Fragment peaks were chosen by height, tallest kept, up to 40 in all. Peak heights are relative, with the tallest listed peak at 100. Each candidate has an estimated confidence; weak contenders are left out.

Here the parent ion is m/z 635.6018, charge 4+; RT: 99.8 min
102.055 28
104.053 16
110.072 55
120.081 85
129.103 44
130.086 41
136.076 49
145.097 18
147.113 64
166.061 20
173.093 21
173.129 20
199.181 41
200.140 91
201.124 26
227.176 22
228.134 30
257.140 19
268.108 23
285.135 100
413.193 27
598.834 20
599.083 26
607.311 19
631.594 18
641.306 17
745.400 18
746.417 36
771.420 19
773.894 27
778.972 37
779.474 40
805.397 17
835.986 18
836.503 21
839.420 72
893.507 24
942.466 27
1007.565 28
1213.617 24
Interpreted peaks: immonium H (110.07), immonium F (120.08), y1-H2O (129.10), y1-NH3 (130.09), y1 (147.11), int(SI-CO) (173.13), int(LL-CO) (199.18), int(SI) (201.12), int(LL) (227.18), a2 (257.14), b2 (285.14), b3 (413.19), y20^4 (598.83), y20^4 M+1 (599.08), b5 (641.31), b13-H2O^2 (773.89), y13^2 (778.97), y13^2 M+1 (779.47), y14^2 (835.99), y15^2 (893.51), y17^2 (1007.57)
Best candidate: FHQLDIDNPQSIRALRDFLLK (90%)
PTMs: none
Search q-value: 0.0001
Precursor neutral mass: 2538.378 Da
Order not shown by the fragments: P9-L20

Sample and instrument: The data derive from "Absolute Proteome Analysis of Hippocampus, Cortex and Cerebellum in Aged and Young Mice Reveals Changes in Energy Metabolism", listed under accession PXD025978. This sample is of Mus musculus origin. Label-free total protein approach proteomics comparing young (1 month) and aged (22 month) mouse brains. Hippocampus, frontal cortex and cerebellum from five animals per age group were analysed to assess age-related changes in energy metabolism and neurotransmission proteins. Protease for the digest: trypsin. Acquisition details: instrument Q Exactive HF, fragmentation HCD.